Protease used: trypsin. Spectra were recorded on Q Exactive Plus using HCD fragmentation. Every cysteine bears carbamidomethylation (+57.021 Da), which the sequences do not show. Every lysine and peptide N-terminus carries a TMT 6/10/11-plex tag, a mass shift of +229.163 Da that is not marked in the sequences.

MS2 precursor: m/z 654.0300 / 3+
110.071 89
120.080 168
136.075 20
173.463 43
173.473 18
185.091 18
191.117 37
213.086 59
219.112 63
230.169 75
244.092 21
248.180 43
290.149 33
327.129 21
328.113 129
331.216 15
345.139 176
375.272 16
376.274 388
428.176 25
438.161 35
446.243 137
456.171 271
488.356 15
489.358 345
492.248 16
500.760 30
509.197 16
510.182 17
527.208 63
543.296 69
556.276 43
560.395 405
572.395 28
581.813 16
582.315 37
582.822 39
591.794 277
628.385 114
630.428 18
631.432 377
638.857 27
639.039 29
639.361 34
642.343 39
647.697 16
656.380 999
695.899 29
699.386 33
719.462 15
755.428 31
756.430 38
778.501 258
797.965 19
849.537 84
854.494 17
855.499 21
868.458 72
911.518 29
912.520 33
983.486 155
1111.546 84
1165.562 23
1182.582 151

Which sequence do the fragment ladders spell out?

The precursor has m/z 654.0300 and charge 3+, which gives a neutral mass of 1959.068 Da.

y fragments, read from the C-terminus, starting with one water and one proton (19.018):
y1 376.274: +357.256 = K(+229.16)
y2 489.358: +113.084 = L/I
y3 560.395: +71.037 = A
y4 631.432: +71.037 = A
y5 778.501: +147.069 = F
y6 849.537: +71.036 = A
Intact peptide (MH+) less the final y ion: 1110.54 = a gap of unknown composition

b series, N-terminal end first, starting from the mass of a proton (1.007):
b1 331.216: +330.209 = T with the terminal +229.16
b2 446.243: +115.027 = D
b3 543.296: +97.053 = P
b4 656.380: +113.084 = L/I
b6 868.458: +212.078 = a gap that may be D + P (this step gives no order)
b7 983.486: +115.028 = D
b8 1111.546: +128.060 = Q
b9 1182.582: +71.036 = A

Combined: TDPL<212.078>DQAFAALK. These steps give only the mass of each gap. L = Leu or Ile.

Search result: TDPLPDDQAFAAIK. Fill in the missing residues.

The gap of 212.078 is PD, calculated 212.080.
Total: 1959.072 Da calculated, 1959.068 Da from the precursor.

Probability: 0.99
Annotated peaks: 120.080 -> imm F, 185.091 -> int(DP-28), 191.117 -> int(AF-28), 213.086 -> int(DP), 219.112 -> int(AF), 230.169 -> intact tag, 244.092 -> int(DQ), 290.149 -> int(AFA), 328.113 -> int(PDD), 331.216 -> b1, 376.274 -> y1, 446.243 -> b2, 456.171 -> int(PDDQ), 489.358 -> y2, 527.208 -> int(PDDQA), 543.296 -> b3, 560.395 -> y3, 628.385 -> a4, 631.432 -> y4, 656.380 -> b4, 778.501 -> y5, 849.537 -> y6, 868.458 -> b6, 983.486 -> b7, 1111.546 -> b8, 1165.562 -> b9-17, 1182.582 -> b9